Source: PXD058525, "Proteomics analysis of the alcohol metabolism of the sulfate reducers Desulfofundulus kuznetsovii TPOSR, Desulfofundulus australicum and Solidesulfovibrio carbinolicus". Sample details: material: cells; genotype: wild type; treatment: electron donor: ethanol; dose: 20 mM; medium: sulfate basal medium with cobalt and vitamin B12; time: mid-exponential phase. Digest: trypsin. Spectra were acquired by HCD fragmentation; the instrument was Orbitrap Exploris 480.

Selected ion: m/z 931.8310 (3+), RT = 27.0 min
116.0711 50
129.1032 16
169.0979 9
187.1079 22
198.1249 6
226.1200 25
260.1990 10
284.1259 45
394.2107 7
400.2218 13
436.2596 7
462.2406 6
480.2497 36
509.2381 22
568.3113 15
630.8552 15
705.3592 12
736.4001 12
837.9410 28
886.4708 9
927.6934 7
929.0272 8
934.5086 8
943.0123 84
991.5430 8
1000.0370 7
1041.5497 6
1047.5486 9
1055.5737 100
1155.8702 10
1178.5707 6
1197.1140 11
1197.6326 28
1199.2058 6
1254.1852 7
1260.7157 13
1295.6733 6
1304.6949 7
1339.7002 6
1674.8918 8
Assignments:
mz,ion
116.0711,y(1)
169.0979,y(2)-H2O
187.1079,y(2)
198.1249,internal PQ-CO
226.1200,internal PQ
284.1259,internal APD
394.2107,internal PQPA
400.2218,b(4)
436.2596,internal PLPQ
480.2497,b(5)-NH3
509.2381,internal PQPAD
568.3113,b(6)
630.8552,b(13)++
736.4001,b(8)
837.9410,b(17)++
886.4708,b(18)++
934.5086,b(19)-NH3++
943.0123,b(19)++
991.5430,b(20)++
1055.5737,b(21)++
1197.1140,b(24)++
1197.6326,y(24)++
1260.7157,b(13)
1295.6733,b(26)-NH3++
1339.7002,b(27)++
1674.8918,b(17)
Top hit: KEAAPAPAPDKALPSTEPLPQPADLTAP, probability 0.90
Calculated mass: 2792.4596 Da
Mass error: +4.1 ppm
Bond coverage: 12 of 27
Protein match: Lipoprotein (C3Y92_10365, A0A4P6HKD9)
Neutral mass: 2792.471 Da